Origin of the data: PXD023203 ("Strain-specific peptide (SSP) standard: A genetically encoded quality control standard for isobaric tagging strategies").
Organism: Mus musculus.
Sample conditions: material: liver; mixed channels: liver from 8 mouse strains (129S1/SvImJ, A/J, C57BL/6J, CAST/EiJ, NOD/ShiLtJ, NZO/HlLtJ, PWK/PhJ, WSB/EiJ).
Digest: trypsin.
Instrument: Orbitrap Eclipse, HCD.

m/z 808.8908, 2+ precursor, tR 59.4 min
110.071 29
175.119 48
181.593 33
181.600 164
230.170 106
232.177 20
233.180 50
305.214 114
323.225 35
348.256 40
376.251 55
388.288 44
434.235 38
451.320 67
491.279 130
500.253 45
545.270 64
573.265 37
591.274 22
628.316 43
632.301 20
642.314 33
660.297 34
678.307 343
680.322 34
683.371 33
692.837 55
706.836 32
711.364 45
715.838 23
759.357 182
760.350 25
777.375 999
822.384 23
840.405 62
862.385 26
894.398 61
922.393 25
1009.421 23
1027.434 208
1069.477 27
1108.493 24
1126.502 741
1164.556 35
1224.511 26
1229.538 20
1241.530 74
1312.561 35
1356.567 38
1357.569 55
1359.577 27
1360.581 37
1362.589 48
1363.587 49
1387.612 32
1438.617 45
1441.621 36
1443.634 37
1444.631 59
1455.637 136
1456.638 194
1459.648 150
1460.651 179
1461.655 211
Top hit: (tmtpro)-ADGYEPPVQESV + a sodium ion in place of a proton (+21.982 Da) (site open) 0.90
Labelled peaks:
* 305.214 = intact tag
* 348.256 = a(1)
* 376.251 = b(1)
* 491.279 = b(2)
* 573.265 = int PPVQE(na)
* 660.297 = int PPVQE(na)S
* 680.322 = y(6)
* 683.371 = a(4)
* 711.364 = b(4)
* 759.357 = y(7)-H2O
* 760.350 = y(7)-NH3
* 777.375 = y(7)
* 840.405 = b(5)
* 1069.477 = y(9)
* 1108.493 = y(10)-H2O
* 1126.502 = y(10)
* 1224.511 = y(11)-NH3
* 1241.530 = y(11)